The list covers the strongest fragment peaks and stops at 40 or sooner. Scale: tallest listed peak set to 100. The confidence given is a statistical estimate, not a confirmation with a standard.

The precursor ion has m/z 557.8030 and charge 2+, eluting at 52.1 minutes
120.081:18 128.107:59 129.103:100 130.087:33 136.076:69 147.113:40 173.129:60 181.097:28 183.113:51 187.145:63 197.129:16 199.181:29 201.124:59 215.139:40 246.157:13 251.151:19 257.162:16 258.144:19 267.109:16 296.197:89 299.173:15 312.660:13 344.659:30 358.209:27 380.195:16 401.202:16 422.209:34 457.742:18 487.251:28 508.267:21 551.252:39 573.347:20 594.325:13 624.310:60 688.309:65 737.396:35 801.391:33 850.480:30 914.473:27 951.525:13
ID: VTLLHEM(+15.99)QK, fairly confident, 90%
Molecular formula: C48H83N13O15S; Theoretical neutral mass: 1113.5852 Da; Precursor error: +5.6 ppm; Share of listed intensity explained: 81%; Bonds covered: 7 of 8; Termini: one end was not made by the enzyme
Annotation: y1-H2O 129.103; y1-NH3 130.087; y1 147.113; a2 173.129; b2-H2O 183.113; int(TL-CO) 187.145; int(TL-H2O) 197.129; b2 201.124; int(TL) 215.139; int(LH) 251.151; y2-H2O 257.162; y2-NH3 258.144; int(HE) 267.109; b3-H2O 296.197; y5-CH4SO²⁺ 312.660; y5²⁺ 344.659; y3-CH4SO 358.209; int(LHE) 380.195; y6²⁺ 401.202; y3 422.209; y7²⁺ 457.742; y4-CH4SO 487.251; y8²⁺ 508.267; y4 551.252; y5-CH4SO 624.310; y5 688.309; y6-CH4SO 737.396; y6 801.391; y7-CH4SO 850.480; y7 914.473; y8-CH4SO 951.525

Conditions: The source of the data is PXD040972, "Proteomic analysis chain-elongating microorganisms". Cell pellets lysed by bead beating in TEAB/NaDOC/B-PER, TCA precipitation, reduction, alkylation, trypsin digestion, HLB SPE; nanoLC C18 (EASY-nLC 1200) with Q Exactive Plus Orbitrap, DDA top 10, label-free quantification. Conditions of this sample: organism: Clostridium kluyveri-dominated enrichment culture; material: cell pellet; medium: mineral medium. The digesting enzyme was trypsin. Dissociation method: HCD.